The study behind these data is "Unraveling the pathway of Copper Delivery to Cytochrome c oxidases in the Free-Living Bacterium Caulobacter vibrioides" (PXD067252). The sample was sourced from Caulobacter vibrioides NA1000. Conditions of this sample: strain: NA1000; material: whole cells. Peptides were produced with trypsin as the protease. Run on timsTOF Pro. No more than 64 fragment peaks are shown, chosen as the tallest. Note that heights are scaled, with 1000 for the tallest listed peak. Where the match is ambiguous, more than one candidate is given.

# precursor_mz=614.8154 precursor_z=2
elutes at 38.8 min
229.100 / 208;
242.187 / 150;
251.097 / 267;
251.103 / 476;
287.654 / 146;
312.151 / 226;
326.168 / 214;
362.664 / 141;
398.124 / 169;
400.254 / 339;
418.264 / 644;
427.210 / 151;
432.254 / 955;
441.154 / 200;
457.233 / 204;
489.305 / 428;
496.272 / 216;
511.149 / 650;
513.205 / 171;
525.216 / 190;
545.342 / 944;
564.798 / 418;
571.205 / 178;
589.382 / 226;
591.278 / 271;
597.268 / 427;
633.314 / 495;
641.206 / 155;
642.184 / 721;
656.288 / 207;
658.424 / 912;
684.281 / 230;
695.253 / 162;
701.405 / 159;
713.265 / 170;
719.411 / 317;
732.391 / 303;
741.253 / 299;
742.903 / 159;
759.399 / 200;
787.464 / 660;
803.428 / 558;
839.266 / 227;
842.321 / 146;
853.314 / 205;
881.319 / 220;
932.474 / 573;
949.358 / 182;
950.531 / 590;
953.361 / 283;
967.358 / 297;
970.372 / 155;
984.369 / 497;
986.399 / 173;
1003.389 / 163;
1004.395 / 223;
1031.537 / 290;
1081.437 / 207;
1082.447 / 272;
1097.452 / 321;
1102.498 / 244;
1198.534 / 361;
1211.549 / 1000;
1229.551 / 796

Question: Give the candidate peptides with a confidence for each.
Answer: {"DYYEILGVTR": "very high, 99%"}

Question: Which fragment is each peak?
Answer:
  251.103 a2
  432.254 y4
  545.342 y5
  571.205 b4
  656.288 a5
  658.424 y6
  684.281 b5
  787.464 y7
  950.531 y8

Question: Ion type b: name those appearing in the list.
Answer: b4 and b5.